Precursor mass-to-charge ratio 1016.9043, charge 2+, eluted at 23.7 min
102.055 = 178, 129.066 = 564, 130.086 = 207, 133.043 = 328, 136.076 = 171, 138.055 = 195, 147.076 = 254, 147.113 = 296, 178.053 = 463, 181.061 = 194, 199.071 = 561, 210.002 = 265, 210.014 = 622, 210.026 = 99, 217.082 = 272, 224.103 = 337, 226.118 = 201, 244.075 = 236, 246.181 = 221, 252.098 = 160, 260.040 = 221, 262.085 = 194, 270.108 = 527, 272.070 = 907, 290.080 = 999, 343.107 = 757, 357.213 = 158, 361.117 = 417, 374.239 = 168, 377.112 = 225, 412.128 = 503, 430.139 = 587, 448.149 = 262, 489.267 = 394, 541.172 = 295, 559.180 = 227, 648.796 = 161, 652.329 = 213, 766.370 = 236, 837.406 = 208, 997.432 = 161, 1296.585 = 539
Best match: EC[+57.0215]ASEC[+57.0215]PTTC[+57.0215]ANYDQVK, 0.99
Modified residues: carbamidomethylation on C2, carbamidomethylation on C6 and carbamidomethylation on C10
Elemental formula: C80H125N23O33S3
Share of listed intensity explained: 64%
Bonds covered: 12 of 16
Neutral mass: 2031.794 Da
Order not shown by the fragments: E1-C2, E5-C6, P7-T9
Fragment annotation: 290.080 b2, 272.070 b2-H2O, 343.107 b3-H2O, 430.139 b4-H2O, 199.071 int(SE-H2O), 1296.585 y11, 361.117 b3, 489.267 y4, 133.043 imm C(cam), 147.113 y1, 217.082 int(SE), 448.149 b4, 766.370 y6, 559.180 b5-H2O, 377.112 int(SEC[+57.0215]), 246.181 y2, 652.329 y5, 837.406 y7, 130.086 y1-NH3, 262.085 a2, 102.055 a1, 136.076 imm Y, 374.239 y3, 997.432 y8, 648.796 y11^2, 357.213 y3-NH3

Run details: Species sampled: Macrostomum lignano. Sample details: strain: DV1; material: adhesive footprints. Enzyme used for proteolysis: trypsin. MS2 spectra: HCD, acquired on Q Exactive.